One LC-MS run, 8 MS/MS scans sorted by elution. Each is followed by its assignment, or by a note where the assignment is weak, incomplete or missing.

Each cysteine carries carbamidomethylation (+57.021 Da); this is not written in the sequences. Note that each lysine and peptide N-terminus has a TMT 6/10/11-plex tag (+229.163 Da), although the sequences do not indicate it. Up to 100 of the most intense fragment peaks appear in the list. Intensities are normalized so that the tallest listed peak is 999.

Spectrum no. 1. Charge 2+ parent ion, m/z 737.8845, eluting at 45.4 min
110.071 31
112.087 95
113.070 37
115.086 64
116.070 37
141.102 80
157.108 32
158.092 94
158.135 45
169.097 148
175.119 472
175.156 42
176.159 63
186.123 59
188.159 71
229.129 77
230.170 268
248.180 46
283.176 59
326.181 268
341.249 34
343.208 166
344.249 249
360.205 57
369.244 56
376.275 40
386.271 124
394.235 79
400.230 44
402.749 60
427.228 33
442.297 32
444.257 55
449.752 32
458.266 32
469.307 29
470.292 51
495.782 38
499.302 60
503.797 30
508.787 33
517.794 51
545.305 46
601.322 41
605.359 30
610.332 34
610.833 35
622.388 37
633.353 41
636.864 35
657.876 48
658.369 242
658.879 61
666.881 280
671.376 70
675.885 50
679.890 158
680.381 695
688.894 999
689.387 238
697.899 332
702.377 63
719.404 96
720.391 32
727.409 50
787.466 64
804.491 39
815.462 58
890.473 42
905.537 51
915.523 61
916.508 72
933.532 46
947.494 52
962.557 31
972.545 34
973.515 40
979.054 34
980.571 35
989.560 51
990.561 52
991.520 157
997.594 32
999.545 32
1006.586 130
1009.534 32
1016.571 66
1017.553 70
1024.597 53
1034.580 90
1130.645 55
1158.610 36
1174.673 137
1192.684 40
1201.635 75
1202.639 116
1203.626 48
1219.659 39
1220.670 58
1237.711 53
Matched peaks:
  112.087 imm R-NH3
  157.108 y1-H2O
  158.092 y1-NH3
  175.119 y1
  229.129 y2-NH3
  230.170 tag ion
  326.181 y3-NH3
  343.208 y3
  386.271 b1
  427.228 y4-NH3
  444.257 y4
  469.307 b2-H2O
  470.292 b2-NH3
  517.794 b7-H3PO4 2+
  545.305 y5
  622.388 a3
  633.353 b3-NH3
  688.894 prec-H3PO4 2+
  719.404 b4-H3PO4
  727.409 y7-H3PO4
  890.473 y8-H3PO4
  933.532 b6-H3PO4
  991.520 y9-H3PO4
  1034.580 b7-H3PO4
Proposed sequence: RTYS[Phospho]LTTPAR
Estimated confidence: 98%
Monoisotopic mass: 1473.7544 Da
Intensity explained: 37%
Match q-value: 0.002
Stretches of unproven order: T2-L5, P8-A9

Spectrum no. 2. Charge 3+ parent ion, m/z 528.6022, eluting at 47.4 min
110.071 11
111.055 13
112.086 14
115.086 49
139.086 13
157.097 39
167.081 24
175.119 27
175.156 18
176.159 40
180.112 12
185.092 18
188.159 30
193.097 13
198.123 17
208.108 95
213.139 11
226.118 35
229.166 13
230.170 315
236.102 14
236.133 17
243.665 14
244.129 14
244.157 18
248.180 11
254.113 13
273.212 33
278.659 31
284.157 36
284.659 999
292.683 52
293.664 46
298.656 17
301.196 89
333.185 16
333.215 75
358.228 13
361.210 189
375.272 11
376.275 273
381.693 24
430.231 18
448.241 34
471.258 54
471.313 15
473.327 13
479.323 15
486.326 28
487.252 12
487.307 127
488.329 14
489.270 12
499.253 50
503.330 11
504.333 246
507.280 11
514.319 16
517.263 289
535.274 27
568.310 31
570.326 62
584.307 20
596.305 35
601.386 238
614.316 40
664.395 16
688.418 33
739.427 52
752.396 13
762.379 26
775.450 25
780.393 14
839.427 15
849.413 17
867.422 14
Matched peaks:
  230.170 tag ion
  244.157 y2-NH3 2+
  292.683 y3-NH3 2+
  301.196 y3 2+
  333.215 a1
  361.210 b1
  376.275 y1
  430.231 b2-H2O
  448.241 b2
  486.326 y2-H2O
  487.307 y2-NH3
  504.333 y2
  517.263 b3-H3PO4
  601.386 y3
  614.316 b4-H3PO4
  688.418 y4
  775.450 y5
Proposed sequence: MSS[Phospho]PPSSPQK
Estimated confidence: 80%
Next best: MSSPPS[Phospho]SPQK (confidence 15%)

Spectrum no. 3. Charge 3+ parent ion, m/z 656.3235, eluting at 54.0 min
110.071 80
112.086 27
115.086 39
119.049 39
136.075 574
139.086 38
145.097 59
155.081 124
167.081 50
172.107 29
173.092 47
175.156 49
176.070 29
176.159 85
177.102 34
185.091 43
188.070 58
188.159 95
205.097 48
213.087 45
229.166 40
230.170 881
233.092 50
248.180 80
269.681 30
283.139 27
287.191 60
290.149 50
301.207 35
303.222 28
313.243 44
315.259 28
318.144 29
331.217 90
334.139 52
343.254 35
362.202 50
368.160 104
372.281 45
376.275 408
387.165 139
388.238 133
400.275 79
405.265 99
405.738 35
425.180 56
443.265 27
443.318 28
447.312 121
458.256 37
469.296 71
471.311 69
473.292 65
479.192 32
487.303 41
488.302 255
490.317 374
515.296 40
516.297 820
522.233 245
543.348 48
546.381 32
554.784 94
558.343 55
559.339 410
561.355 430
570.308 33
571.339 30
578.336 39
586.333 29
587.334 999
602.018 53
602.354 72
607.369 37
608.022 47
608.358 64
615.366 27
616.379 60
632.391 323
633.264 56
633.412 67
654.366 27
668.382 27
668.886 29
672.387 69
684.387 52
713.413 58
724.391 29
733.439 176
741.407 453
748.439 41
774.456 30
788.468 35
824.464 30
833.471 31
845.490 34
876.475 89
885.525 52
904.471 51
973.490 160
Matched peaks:
  136.075 imm Y
  145.097 TA-CO internal
  155.081 PG internal
  173.092 TA internal
  230.170 tag ion
  303.222 a1
  318.144 PGY internal
  331.217 b1
  376.275 y1
  388.238 b2
  473.292 y2-NH3
  488.302 a3
  490.317 y2
  516.297 b3
  543.348 y3-H2O
  559.339 a4
  561.355 y3
  570.308 b4-NH3
  587.334 b4
  615.366 y4-NH3
  632.391 y4
  684.387 b5
  713.413 a6
  733.439 y5
  741.407 b6
  876.475 a7
  904.471 b7
  973.490 b8-H3PO4
Proposed sequence: TGQAPGYS[Phospho]YTAANK
Estimated confidence: 75%
Next best: TGQAPGYSY[Phospho]TAANK (confidence 15%)

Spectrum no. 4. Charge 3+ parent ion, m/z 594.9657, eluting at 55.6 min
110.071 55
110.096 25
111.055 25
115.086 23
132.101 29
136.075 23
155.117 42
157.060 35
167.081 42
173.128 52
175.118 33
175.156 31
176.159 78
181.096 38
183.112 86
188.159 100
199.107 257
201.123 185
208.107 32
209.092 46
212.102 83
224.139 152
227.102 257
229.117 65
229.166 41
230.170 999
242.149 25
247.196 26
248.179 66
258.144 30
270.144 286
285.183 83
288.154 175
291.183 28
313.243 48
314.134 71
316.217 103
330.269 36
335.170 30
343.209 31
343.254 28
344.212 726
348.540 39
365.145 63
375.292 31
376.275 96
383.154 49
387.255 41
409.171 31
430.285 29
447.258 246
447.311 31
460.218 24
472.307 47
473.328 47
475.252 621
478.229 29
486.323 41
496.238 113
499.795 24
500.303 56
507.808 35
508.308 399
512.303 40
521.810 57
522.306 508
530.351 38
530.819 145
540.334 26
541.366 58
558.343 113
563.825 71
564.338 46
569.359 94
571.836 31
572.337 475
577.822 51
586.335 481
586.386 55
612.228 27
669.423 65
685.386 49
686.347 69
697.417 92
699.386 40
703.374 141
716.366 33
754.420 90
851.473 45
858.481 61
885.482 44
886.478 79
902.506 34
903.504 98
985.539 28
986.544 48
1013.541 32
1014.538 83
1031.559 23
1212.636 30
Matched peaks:
  132.101 y1
  201.123 y2-H3PO4
  230.170 tag ion
  288.154 y3-H3PO4
  314.134 PES internal
  316.217 a1
  344.212 b1
  447.258 a2
  475.252 b2
  522.306 b5 2+
  569.359 PNK internal
  577.822 b6-NH3 2+
  586.335 b6 2+
  612.228 y5
  686.347 b4
  697.417 PNKQ internal
  699.386 b8 2+
Proposed sequence: NMPNKQPESS[Phospho]L
Estimated confidence: 80%
Next best: NMPNKQPES[Phospho]SL (confidence 15%)

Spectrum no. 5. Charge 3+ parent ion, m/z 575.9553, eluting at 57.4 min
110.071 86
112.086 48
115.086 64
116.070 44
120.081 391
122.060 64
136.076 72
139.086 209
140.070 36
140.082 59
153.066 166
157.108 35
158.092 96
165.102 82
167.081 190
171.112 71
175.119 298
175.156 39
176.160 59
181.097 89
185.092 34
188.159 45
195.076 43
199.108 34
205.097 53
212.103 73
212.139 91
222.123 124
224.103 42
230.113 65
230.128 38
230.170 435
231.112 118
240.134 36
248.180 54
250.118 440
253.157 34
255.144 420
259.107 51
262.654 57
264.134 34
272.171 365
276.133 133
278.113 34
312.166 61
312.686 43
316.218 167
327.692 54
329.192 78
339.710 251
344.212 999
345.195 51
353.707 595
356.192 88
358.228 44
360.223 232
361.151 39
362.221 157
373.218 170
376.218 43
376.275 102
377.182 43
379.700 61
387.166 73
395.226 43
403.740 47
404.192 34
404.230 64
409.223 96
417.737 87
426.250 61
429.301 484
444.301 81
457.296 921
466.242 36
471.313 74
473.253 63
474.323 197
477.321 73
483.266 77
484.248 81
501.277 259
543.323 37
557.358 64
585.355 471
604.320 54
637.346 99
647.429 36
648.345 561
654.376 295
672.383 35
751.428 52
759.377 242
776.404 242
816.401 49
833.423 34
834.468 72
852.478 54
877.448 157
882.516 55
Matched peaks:
  112.086 imm R-NH3
  120.081 imm F
  157.108 y1-H2O
  158.092 y1-NH3
  171.112 PT-CO internal
  175.119 y1
  181.097 PT-H2O internal
  199.108 PT internal
  212.103 TQ-H2O internal
  230.113 TQ internal
  230.170 tag ion
  255.144 y2-NH3
  272.171 y2
  276.133 QF internal
  316.218 a1
  344.212 b1
  356.192 y3-NH3
  373.218 y3
  377.182 TQF internal
  379.700 y6-H2O 2+
  404.192 QFQ internal
  429.301 a2
  457.296 b2
  483.266 y4-H2O
  484.248 y4-NH3
  501.277 y4
  557.358 a3
  585.355 b3
  648.345 y5
  654.376 b4-H3PO4
  751.428 b5-H3PO4
  759.377 y6-NH3
  776.404 y6
  852.478 b6-H3PO4
  877.448 y7
Proposed sequence: NLQS[Phospho]PTQFQTPR
Estimated confidence: 99%
Monoisotopic mass: 1724.8450 Da
Intensity explained: 59%
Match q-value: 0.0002
Stretches of unproven order: S4-P5

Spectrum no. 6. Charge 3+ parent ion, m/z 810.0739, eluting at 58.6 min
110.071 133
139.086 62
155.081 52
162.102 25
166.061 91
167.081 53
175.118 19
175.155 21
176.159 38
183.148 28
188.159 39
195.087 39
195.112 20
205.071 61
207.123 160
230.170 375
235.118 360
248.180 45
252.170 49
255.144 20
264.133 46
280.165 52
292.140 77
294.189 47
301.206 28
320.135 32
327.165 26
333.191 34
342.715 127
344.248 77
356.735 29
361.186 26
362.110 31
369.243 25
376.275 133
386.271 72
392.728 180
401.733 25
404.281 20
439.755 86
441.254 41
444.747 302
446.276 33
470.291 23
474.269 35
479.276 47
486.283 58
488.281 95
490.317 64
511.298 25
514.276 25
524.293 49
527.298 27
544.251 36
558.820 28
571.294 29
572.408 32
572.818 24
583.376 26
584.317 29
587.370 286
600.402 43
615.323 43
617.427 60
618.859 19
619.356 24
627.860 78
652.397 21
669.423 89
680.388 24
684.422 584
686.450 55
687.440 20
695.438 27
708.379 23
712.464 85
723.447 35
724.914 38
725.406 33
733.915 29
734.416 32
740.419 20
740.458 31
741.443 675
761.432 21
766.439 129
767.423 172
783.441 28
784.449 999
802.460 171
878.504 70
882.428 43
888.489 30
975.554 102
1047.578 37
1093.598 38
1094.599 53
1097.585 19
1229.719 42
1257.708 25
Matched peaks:
  110.071 imm H
  155.081 GP internal
  195.087 HG internal
  195.112 PP internal
  207.123 PH-CO internal
  230.170 tag ion
  235.118 PH internal
  292.140 PHG internal
  294.189 y3 2+
  342.715 y4 2+
  362.110 PPS[Phospho] internal
  376.275 y1
  386.271 b1
  392.728 b5-H3PO4 2+
  439.755 y6 2+
  441.254 b6-H3PO4 2+
  470.291 b2-NH3
  488.281 y7 2+
  490.317 y2
  572.408 a3
  583.376 b3-NH3
  587.370 y3
  600.402 b3
  627.860 y10-H3PO4 2+
  669.423 b4-H3PO4
  684.422 y4
  724.914 y12-H3PO4 2+
  741.443 y5
  784.449 b5-H3PO4
  878.504 y6
  882.428 b5
  975.554 y7
Proposed sequence: RTLS[Phospho]DPPS[Phospho]PLPHGPPNK
Estimated confidence: 90%
Monoisotopic mass: 2427.2119 Da
Intensity explained: 63%
Stretches of unproven order: T2-L3, S4-D5, P6-L10

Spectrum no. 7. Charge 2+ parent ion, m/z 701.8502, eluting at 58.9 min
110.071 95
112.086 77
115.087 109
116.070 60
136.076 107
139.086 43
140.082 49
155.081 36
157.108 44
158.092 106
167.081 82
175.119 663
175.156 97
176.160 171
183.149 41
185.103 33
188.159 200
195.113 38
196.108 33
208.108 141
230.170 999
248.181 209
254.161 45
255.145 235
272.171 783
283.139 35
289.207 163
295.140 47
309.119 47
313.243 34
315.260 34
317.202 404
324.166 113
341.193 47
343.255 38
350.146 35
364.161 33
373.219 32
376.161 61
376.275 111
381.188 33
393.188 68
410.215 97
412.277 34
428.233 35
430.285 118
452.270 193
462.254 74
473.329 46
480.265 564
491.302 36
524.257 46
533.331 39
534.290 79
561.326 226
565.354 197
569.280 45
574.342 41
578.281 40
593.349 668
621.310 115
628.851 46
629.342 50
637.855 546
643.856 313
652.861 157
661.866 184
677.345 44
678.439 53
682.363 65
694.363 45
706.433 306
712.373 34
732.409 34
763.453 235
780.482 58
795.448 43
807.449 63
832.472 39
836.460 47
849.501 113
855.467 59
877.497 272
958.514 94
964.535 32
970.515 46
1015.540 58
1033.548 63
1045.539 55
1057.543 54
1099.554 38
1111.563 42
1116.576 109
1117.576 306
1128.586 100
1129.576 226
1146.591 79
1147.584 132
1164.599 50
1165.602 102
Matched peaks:
  112.086 imm R-NH3
  136.076 imm Y
  157.108 y1-H2O
  158.092 y1-NH3
  175.119 y1
  230.170 tag ion
  254.161 y2-H2O
  255.145 y2-NH3
  272.171 y2
  289.207 a1
  317.202 b1
  341.193 y3-H3PO4
  452.270 a2
  462.254 b2-H2O
  480.265 b2
  565.354 a3
  593.349 b3
  652.861 prec-H3PO4 2+
  678.439 a4
  706.433 b4
  712.373 y7-H3PO4
  763.453 b5
  849.501 a6
  877.497 b6
  964.535 b7
  1033.548 b8-H3PO4
Proposed sequence: SYLLGNSS[Phospho]PR
Estimated confidence: 99%
Monoisotopic mass: 1401.6856 Da
Intensity explained: 51%
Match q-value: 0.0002
Stretches of unproven order: none

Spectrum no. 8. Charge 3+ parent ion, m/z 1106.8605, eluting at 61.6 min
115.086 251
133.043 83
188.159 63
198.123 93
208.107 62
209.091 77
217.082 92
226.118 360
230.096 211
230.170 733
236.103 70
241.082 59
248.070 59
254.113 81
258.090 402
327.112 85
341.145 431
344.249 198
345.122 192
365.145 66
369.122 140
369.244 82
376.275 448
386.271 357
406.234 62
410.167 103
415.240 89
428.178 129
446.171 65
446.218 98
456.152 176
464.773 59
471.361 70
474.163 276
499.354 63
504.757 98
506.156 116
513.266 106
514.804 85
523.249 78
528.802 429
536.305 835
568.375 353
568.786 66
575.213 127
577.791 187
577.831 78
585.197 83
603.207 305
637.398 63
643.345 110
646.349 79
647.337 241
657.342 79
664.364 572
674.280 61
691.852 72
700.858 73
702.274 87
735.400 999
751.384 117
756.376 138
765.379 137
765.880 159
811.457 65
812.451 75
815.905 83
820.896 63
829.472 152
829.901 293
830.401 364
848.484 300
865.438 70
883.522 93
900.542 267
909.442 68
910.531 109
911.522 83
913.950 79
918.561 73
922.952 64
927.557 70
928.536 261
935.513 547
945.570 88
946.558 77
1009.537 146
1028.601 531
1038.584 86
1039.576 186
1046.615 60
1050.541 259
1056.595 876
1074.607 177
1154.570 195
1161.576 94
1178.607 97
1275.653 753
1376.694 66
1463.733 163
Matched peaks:
  133.043 imm C(cam)
  198.123 QP-CO internal
  217.082 SE internal
  226.118 QP internal
  230.096 PC-CO internal
  230.170 tag ion
  248.070 CS internal
  258.090 PC internal
  327.112 PCS-H2O internal
  341.145 PQD internal
  345.122 PCS internal
  376.275 y1
  386.271 b1
  415.240 b6-H3PO4 2+
  428.178 PQDS internal
  464.773 b7-H3PO4 2+
  471.361 a2
  474.163 PCSE internal
  499.354 b2
  504.757 b7-H2O 2+
  506.156 CSEE internal
  528.802 b8-H3PO4 2+
  536.305 y2
  568.375 b3-H3PO4
  568.786 b8-H2O 2+
  577.791 b8 2+
  603.207 PCSEE internal
  646.349 y3-H2O
  647.337 y3-NH3
  657.342 b10-H3PO4 2+
  664.364 y3
  700.858 b11-H3PO4 2+
  702.274 PCSEEV internal
  735.400 y4
  765.379 b12-H3PO4 2+
  765.880 b12-H3PO4 2+ isotope
  829.472 b6-H3PO4
  829.901 b13-H3PO4 2+
  830.401 b13-H3PO4 2+ isotope
  848.484 y5
  909.442 b6-H2O
  922.952 b15-H3PO4 2+
  928.536 b7-H3PO4
  935.513 y6
  1050.541 y7
  1056.595 b8-H3PO4
  1154.570 b8
  1161.576 y8-NH3
  1178.607 y8
  1275.653 y9
  1376.694 y10
  1463.733 y11
Proposed sequence: RIS[Phospho]SSSVQPCSEEVSTPQDSLAQCK
Estimated confidence: 30%
Next best: RISSSS[Phospho]VQPCSEEVSTPQDSLAQCK (confidence 25%); RISS[Phospho]SSVQPCSEEVSTPQDSLAQCK (confidence 25%); RISSS[Phospho]SVQPCSEEVSTPQDSLAQCK (confidence 20%)

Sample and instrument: Organism: Homo sapiens. Recorded for this sample: material: biliary tract cancer cells; strain: KKU-100; time: 30 min; extract: Fe(III)-IMAC phosphopeptide enrichment. The protease here was trypsin. The instrument was Q Exactive.